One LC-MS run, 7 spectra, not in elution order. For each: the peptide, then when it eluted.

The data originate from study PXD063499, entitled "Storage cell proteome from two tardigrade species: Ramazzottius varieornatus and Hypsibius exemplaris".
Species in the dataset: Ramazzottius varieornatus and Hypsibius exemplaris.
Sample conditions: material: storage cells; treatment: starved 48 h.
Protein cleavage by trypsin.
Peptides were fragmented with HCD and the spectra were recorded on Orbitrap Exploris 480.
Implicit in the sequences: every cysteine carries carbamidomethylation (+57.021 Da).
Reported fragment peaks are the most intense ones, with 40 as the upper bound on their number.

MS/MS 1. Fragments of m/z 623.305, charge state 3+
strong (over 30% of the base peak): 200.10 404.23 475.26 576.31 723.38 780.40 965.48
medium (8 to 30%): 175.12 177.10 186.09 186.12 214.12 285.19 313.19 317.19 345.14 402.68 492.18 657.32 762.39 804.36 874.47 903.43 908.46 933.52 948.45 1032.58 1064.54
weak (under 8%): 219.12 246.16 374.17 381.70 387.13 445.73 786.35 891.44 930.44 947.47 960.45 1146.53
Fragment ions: y1 at 175.12, y2 at 246.16, y3 at 317.19, y4 at 404.23, y5 at 475.26, y6 at 576.31, y7 at 723.38, y8 at 780.40, y9 at 908.46, y10 at 965.48, y11 at 1064.54, b3 at 200.10, b4 at 313.19, b7 at 657.32, b8 at 804.36, b9 at 903.43, b10 at 960.45, y8-H2O at 762.39, y8-H2O^2+ at 381.70, y9-NH3 at 891.44, y9-H2O^2+ at 445.73, y10-H2O at 947.47, y10-NH3 at 948.45, b8-H2O at 786.35, a4 at 285.19, int(GQ) at 186.09, int(SEQ) at 345.14, int(SEQM(ox)) at 492.18
Top hit: AAGLSEQM(ox)VGQGFTASAAR
Posterior probability: 99%
Elution time: 64.0 minutes

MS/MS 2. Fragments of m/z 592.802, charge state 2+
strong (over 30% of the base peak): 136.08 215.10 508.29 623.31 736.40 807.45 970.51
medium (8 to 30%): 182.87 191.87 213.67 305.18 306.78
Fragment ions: y4 at 508.29, y5 at 623.31, y6 at 736.40, y7 at 807.45, y8 at 970.51, b2 at 215.10, immonium Y at 136.08
Top hit: VDYALDLGYR
Posterior probability: 99%
Elution time: 99.6 minutes

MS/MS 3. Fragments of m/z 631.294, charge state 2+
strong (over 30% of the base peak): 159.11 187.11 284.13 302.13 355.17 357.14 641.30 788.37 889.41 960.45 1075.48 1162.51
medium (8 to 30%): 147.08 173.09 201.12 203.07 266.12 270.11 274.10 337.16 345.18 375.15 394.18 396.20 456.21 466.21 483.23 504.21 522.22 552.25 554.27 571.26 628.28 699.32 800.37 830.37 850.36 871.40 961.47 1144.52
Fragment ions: y4 at 355.17, y5 at 483.23, y6 at 554.27, y7 at 641.30, y8 at 788.37, y9 at 889.41, y10 at 960.45, y11 at 1075.48, y12 at 1162.51, b2 at 187.11, b3 at 302.13, y4-H2O at 337.16, y5-NH3 at 466.21, y9-H2O at 871.40, b3-H2O at 284.13, b5-H2O at 456.21, a2 at 159.11, int(AT) at 173.09, int(SD) at 203.07, int(QH) at 266.12, int(SDA) at 274.10, int(SDAT) at 375.15, int(AQHG) at 394.18
Top hit: VSDATFSAQHGAA
Posterior probability: 99%
Elution time: 38.9 minutes

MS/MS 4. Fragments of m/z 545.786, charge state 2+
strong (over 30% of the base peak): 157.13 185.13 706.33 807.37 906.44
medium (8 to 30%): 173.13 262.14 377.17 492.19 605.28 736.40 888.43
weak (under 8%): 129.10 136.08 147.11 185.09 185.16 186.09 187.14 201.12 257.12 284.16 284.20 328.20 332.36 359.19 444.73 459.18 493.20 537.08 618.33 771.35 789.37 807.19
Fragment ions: y1 at 147.11, y2 at 262.14, y3 at 377.17, y4 at 492.19, y5 at 605.28, y6 at 706.33, y7 at 807.37, y8 at 906.44, b2 at 185.13, b3 at 284.20, y1-H2O at 129.10, y7-H2O at 789.37, y8-H2O at 888.43, y8-H2O^2+ at 444.73, a2 at 157.13, int(VT-CO) at 173.13, int(VT) at 201.12
Top hit: AIVTTIDDDK
Posterior probability: 99%
Elution time: 47.2 minutes

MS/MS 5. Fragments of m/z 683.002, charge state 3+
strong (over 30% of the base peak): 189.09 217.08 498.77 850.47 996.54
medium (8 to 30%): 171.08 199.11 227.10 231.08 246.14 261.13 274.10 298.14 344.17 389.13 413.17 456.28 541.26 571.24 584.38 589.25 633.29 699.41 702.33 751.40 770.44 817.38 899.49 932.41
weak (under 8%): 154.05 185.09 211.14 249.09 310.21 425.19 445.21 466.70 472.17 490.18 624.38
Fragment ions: y2 at 246.14, y4 at 456.28, y5 at 584.38, y6 at 699.41, y7 at 770.44, y8 at 899.49, y9 at 996.54, y9^2+ at 498.77, b2 at 217.08, b3 at 274.10, b4 at 389.13, b5 at 490.18, b6 at 589.25, b7 at 702.33, b5-H2O at 472.17, b6-H2O at 571.24, b9-H2O at 932.41, a2 at 189.09, int(TP) at 199.11, int(PI) at 211.14, int(PE) at 227.10, int(M(ox)T-H2O) at 231.08, int(M(ox)T) at 249.09, int(LM(ox)) at 261.13, int(PEA) at 298.14, int(PIV) at 310.21, int(PEAD) at 413.17, int(PEADK) at 541.26
Top hit: SEGDTVLM(ox)TTPEADKPIVQ
Posterior probability: 99%
Elution time: 70.4 minutes

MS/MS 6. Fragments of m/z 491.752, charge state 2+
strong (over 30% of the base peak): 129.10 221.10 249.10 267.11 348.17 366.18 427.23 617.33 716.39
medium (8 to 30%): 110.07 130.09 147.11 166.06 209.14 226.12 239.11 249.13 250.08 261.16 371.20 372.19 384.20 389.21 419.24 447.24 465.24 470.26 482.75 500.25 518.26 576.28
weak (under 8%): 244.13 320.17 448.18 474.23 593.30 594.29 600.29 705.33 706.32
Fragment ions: y1 at 147.11, y2 at 261.16, y3 at 389.21, y4 at 518.26, y5 at 617.33, y6 at 716.39, y7^2+ at 427.23, b2 at 267.11, b3 at 366.18, b4 at 465.24, b5 at 594.29, y1-H2O at 129.10, y1-NH3 at 130.09, y2-NH3 at 244.13, y3-H2O at 371.20, y3-NH3 at 372.19, y4-H2O at 500.25, y5-NH3 at 600.29, b2-H2O at 249.10, b3-H2O at 348.17, b4-H2O at 447.24, b5-H2O at 576.28, b6-NH3 at 705.33, a2 at 239.11, prec-H2O^2+ at 482.75, immonium H at 110.07
Top hit: EHVVEQNK
Posterior probability: 99%
Elution time: 20.4 minutes

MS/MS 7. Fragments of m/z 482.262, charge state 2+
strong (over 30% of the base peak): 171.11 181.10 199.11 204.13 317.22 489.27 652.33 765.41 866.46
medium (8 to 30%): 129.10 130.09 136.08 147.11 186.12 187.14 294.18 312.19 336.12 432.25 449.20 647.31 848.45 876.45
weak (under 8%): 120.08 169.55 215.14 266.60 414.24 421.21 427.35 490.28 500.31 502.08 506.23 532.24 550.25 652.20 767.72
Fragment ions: y1 at 147.11, y2 at 204.13, y3 at 317.22, y4 at 432.25, y5 at 489.27, y6 at 652.33, y7 at 765.41, y8 at 866.46, b2 at 199.11, b3 at 312.19, b6 at 647.31, y1-H2O at 129.10, y1-NH3 at 130.09, y2-H2O at 186.12, y4-H2O at 414.24, y8-H2O at 848.45, b2-H2O at 181.10, b3-H2O at 294.18, a2 at 171.11, int(TL-CO) at 187.14, int(TL) at 215.14, int(YGD) at 336.12, int(LYGD) at 449.20, immonium Y at 136.08
Top hit: PTLYGDLGK
Posterior probability: 99%
Elution time: 87.9 minutes